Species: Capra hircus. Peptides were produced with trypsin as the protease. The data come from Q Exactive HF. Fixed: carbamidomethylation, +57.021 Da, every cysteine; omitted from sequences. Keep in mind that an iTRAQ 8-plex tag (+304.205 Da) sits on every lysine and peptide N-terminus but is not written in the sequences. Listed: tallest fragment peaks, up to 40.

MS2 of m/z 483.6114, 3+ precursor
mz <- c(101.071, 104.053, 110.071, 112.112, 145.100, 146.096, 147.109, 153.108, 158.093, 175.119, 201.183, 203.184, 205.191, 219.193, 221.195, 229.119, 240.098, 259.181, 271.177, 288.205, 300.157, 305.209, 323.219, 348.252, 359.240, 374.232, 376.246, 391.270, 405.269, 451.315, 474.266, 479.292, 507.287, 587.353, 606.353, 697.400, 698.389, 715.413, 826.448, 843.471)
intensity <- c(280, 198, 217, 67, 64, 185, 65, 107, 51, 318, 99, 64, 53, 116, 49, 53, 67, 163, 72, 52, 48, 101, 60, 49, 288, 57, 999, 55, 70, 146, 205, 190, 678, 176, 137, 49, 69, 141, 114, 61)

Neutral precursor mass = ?
It is 1447.812 Da, since (m/z − 1.00728) × 3 gives that value.

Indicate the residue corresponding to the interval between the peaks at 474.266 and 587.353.
A residue mass of 113.084, that of leucine or isoleucine (L/I), matches the observed gap of 113.087.

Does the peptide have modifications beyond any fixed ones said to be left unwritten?
The answer is no.

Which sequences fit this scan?
* AMVQQLDALR [0.99]

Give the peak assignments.
  101.071 immonium Q
  104.053 immonium M
  158.093 y1-NH3
  175.119 y1
  229.119 internal LD
  271.177 y2-NH3
  288.205 y2
  300.157 internal LDA
  348.252 a1
  359.240 y3
  376.246 b1
  474.266 y4
  479.292 a2
  507.287 b2
  587.353 y5
  606.353 b3
  697.400 y6-H2O
  698.389 y6-NH3
  715.413 y6
  826.448 y7-NH3
  843.471 y7

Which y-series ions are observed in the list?
y1, y2, y3, y4, y5, y6 and y7.

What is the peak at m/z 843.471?
Peak m/z 843.471 -> y7: the last 7 residues (QQLDALR), charge 1+.